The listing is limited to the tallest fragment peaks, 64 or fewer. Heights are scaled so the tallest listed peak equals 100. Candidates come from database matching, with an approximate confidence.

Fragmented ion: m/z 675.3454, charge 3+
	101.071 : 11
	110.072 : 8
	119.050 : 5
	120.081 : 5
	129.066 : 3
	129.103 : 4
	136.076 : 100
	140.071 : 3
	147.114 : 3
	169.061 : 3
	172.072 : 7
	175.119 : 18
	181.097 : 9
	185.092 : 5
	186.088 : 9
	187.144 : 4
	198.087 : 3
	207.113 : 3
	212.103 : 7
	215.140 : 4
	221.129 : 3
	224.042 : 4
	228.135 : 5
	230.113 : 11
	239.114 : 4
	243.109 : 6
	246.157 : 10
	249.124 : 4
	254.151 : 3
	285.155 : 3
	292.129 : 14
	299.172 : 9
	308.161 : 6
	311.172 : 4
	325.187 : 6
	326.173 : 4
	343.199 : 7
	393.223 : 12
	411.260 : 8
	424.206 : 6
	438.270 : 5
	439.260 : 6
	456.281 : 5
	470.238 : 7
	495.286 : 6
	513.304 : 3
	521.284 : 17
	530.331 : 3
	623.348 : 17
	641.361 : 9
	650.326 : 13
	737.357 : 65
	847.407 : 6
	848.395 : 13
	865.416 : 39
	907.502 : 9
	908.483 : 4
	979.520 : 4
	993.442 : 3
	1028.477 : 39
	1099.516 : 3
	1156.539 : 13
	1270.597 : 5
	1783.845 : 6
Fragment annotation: y1 +R = 175.119, y2 +A = 246.157, y3 +F = 393.223, y4 +Q = 521.284, y5 +E = 650.326, y6 +S = 737.357, y7 +Q = 865.416, y8 +Y = 1028.477, y9 +A = 1099.516, y10 +G = 1156.539, b2 +QT = 230.113, b3 +L = 343.199, b4 +L = 456.281, b5 +G = 513.304, b6 +Q = 641.361, y7-H2O = 847.407, y7-NH3 = 848.395, y7-H2O²⁺ = 424.206, b2-H2O = 212.103, b3-H2O = 325.187, b3-NH3 = 326.173, b4-H2O = 438.270, b4-NH3 = 439.260, b6-H2O = 623.348, b9-H2O = 907.502, b9-NH3 = 908.483, b10-NH3 = 979.520, a1 = 101.071, internal-GA = 129.066, internal-NG = 172.072, internal-GQ = 186.088, internal-TL-CO = 187.144, internal-TL = 215.140, internal-IN = 228.135, internal-NGA = 243.109, internal-ING = 285.155, internal-YQ = 292.129, internal-LGQ = 299.172, imm(F) = 120.081, imm(Y) = 136.076
Proposed peptide: QTLLGQINGAYQSEQFAR (prob. 99%)
PTMs: none | Mass error: +1.0 ppm | Cleavages seen: 15 of 17 | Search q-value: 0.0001 | From protein: Putative NAD(P)H nitroreductase YodC (yodC, P81102) | Position in protein: 109-126 | Protein's organism: Bacillus subtilis | Residues the ladder does not order: Q1-T2, I7-N8

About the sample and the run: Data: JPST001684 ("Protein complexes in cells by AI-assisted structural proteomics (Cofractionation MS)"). Sampled organism(s): Bacillus subtilis subsp. subtilis str. 168. Sample conditions: strain: 168. The protease here was trypsin. Run on Q Exactive.